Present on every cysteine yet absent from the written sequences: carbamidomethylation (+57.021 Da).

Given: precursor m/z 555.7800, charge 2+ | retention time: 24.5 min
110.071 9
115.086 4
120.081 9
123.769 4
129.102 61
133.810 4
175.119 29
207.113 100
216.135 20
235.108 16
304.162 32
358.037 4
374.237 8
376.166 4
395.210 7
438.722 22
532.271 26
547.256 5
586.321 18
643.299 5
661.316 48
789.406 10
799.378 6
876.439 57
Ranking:
  SFSKEVEER (prob. 0.90)
Precursor mass error: +9.1 ppm; Cleavages seen: 6 of 8; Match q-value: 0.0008; Organism: Homo sapiens
Peak assignments: 120.081 is F immonium; 175.119 is y1; 207.113 is a2; 216.135 is int. SK; 235.108 is b2; 304.162 is y2; 395.210 is y6(2+); 438.722 is y7(2+); 532.271 is y4; 547.256 is precursor-17(2+); 643.299 is y5-18; 661.316 is y5; 789.406 is y6; 876.439 is y7

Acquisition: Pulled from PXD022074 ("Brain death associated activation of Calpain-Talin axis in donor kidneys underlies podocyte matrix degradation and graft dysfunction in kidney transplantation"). The sample analysed here came from Homo sapiens. Conditions of this sample: run type: fraction series; material: kidney cortex biopsy, pooled; fraction: gel slice 05. Digested with trypsin. Acquisition was done on Q Exactive HF.